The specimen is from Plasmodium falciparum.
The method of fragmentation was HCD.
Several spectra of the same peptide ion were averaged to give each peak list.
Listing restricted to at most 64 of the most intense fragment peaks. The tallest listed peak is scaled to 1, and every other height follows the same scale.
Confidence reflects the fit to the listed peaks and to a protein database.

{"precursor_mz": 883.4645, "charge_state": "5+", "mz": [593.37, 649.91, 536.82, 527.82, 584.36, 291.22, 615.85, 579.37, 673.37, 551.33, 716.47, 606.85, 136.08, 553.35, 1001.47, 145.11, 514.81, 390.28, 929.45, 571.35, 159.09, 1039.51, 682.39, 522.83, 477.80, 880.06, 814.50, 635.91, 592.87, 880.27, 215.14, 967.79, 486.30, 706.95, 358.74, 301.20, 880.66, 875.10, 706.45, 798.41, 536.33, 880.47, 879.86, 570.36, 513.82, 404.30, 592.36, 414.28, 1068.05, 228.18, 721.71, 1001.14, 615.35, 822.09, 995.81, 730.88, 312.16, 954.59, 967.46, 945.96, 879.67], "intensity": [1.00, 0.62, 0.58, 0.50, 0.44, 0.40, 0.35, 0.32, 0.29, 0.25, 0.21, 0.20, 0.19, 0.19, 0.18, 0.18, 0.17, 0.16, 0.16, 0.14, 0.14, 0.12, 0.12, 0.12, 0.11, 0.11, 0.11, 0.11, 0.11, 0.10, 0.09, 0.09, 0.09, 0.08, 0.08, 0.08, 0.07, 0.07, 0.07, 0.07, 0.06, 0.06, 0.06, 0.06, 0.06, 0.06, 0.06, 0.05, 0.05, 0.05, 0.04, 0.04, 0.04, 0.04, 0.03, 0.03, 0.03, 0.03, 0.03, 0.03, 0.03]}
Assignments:
291.22 → y1 +K[+144.1021]
390.28 → y2 +V
553.35 → y3 +Y
682.39 → y4 +E
954.59 → y5 +K[+144.1021]
477.80 → y5++
551.33 → y6++ +F
615.85 → y7++ +E
673.37 → y8++ +D
730.88 → y9++ +D
875.10 → y17+++
929.45 → y18+++ +Y
967.79 → y19+++ +D
1001.47 → y20+++ +T
716.47 → b3 +[+144.1021]-WLK[+144.1021]
358.74 → b3++
486.30 → b6++ +PTG
536.82 → b7++ +T
593.37 → b8++ +L
649.91 → b9++ +L
706.45 → b10++ +I
814.50 → b12++ +TD
536.33 → y3-NH3
606.85 → y7-H2O++
527.82 → b7-H2O++
584.36 → b8-H2O++
879.86 → precursor-H2O^5
880.06 → precursor-NH3^5
215.14 → int. TL
136.08 → immonium Y
159.09 → immonium W
145.11 → cleaved tag
706.95 → b10++ isotope
880.27 → precursor-NH3^5 isotope
880.47 → precursor-NH3^5 2nd isotope
880.66 → precursor-NH3^5 3rd isotope
Proposed peptide: [+144.1021]-WLK[+144.1021]PTGTLLITDYC[+57.0215]ATEK[+144.1021]ENWDDEFK[+144.1021]EYVK[+144.1021]
Conf.: 99%
Lower-ranked matches: none
PTMs: an iTRAQ 4-plex tag on the N-terminus, an iTRAQ 4-plex tag on K3, carbamidomethylation on C14, an iTRAQ 4-plex tag on K18, an iTRAQ 4-plex tag on K26 and an iTRAQ 4-plex tag on K30; Monoisotopic mass: 4412.2859 Da; Explained intensity: 79%; Source protein: Phosphoethanolamine N-methyltransferase (PMT, Q8IDQ9); Residues: 148-177; Taxon: Plasmodium falciparum; Order not shown by the fragments: W1-K3, P4-G6, C14-W21